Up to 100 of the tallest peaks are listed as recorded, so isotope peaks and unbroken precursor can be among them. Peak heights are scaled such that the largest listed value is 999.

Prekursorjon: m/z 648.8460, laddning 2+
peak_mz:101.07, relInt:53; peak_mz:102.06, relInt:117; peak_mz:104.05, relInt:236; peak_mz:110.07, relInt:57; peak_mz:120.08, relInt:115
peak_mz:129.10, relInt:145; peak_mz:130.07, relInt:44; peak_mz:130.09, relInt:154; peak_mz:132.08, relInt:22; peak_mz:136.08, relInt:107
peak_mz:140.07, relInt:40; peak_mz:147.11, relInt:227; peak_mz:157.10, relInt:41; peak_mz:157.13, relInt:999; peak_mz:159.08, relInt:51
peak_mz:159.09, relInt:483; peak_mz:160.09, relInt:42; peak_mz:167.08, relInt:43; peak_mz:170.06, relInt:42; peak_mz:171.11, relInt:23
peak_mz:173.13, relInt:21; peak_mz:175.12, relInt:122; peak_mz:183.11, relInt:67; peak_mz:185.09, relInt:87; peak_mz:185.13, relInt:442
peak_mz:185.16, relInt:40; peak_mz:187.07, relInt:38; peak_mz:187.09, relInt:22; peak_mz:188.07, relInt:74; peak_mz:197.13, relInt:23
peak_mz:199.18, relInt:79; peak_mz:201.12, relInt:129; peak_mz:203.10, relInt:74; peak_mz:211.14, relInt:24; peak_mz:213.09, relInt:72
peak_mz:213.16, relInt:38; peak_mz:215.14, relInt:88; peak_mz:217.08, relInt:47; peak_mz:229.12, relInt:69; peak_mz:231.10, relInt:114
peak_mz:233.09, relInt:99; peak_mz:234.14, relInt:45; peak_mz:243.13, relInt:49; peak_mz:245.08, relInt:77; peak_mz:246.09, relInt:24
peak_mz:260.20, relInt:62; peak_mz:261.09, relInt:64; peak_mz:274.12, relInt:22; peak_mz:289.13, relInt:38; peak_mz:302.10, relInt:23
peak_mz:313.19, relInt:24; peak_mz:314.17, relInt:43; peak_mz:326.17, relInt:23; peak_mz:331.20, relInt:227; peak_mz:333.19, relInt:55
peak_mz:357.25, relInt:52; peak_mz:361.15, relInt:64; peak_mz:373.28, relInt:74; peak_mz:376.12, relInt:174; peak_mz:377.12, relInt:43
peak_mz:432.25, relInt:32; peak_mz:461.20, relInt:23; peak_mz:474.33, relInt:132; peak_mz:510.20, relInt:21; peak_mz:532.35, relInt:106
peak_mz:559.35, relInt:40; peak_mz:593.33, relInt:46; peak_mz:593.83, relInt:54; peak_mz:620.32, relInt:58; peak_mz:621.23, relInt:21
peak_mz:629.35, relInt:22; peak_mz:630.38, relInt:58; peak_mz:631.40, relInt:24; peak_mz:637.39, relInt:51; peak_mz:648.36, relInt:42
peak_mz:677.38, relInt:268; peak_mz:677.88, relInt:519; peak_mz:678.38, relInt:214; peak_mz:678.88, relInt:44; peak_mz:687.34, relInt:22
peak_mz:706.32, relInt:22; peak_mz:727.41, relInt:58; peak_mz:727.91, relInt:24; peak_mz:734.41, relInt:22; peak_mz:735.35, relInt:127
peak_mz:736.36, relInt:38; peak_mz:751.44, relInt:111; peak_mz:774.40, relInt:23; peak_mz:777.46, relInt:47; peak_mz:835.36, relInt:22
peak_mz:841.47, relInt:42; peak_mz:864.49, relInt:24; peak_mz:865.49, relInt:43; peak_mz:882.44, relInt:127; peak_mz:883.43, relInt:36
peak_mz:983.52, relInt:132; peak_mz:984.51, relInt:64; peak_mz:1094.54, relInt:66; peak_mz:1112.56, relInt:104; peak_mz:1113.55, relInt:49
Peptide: ALETMNYTLIK (0.99)
PTMs: none
Elemental formula: C58H97N13O18S
Precursor mass error: -1.6 ppm
Matched intensity: 35%
Protein match: Polyadenylate-binding protein (PANT1444_LOCUS11531, A0A7S0ETD6)
Protein positions: 12-22
Explained peaks:
- immonium E, 102.06
- immonium M, 104.05
- y1-H2O, 129.10
- y1-NH3, 130.09
- immonium Y, 136.08
- y1, 147.11
- a2, 157.13
- b2, 185.13
- y2, 260.20
- b3, 314.17
- y3, 373.28
- y4, 474.33
- int. TMNY, 510.20
- y5, 637.39
- y6-NH3, 734.41
- y6, 751.44
- y8, 983.52
- y9, 1112.56
Probably mixed in: ADDESFALLSAR, 2+, precursor 647.82. Ions: y1 175.12, b2 187.07, b3 302.10, y3 333.19, y5 559.35, y7 777.46, y8 864.49

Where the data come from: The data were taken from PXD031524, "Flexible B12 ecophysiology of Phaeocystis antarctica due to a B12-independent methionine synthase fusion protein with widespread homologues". Species sampled: Phaeocystis antarctica. Proteolysis: trypsin. Spectra were acquired on Q Exactive.